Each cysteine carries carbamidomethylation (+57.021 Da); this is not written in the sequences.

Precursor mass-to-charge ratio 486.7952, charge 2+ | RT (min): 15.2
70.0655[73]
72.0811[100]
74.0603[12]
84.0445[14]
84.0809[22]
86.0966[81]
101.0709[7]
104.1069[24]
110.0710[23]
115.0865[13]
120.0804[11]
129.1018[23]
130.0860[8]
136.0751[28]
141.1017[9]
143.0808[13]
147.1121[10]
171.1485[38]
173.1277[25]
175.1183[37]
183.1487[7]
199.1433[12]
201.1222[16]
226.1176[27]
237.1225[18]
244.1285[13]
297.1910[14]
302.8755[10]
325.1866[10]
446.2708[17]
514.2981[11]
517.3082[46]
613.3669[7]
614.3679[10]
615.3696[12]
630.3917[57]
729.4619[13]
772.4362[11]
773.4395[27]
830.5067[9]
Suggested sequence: AATVLATVAR, very high, 99%
Mods: none; Molecular formula: C42H77N13O13; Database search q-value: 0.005; Protein: Methylcrotonoyl-CoA carboxylase beta chain, mitochondrial (Mccc2, Q3ULD5); Residues: 478-487; Species: Mus musculus; Residues whose order the peaks leave open: T7-A9
Explained peaks: 72.0811 (immonium V), 74.0603 (immonium T), 86.0966 (immonium L/I), 115.0865 (a2), 143.0808 (b2), 173.1277 (internal-TV-CO), 175.1183 (y1), 201.1222 (internal-TV), 226.1176 (b3-H2O), 244.1285 (b3), 325.1866 (b4-H2O), 446.2708 (y4), 517.3082 (y5), 613.3669 (y6-NH3), 630.3917 (y6), 729.4619 (y7), 830.5067 (y8)

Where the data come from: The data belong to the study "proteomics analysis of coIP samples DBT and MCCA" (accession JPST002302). This sample is of Mus musculus origin. Experimental condition: genotype: wild type; treatment: anti-MCCA antibody pull-down. Protein digestion was performed with trypsin. Fragmentation by HCD; spectra measured on Q Exactive.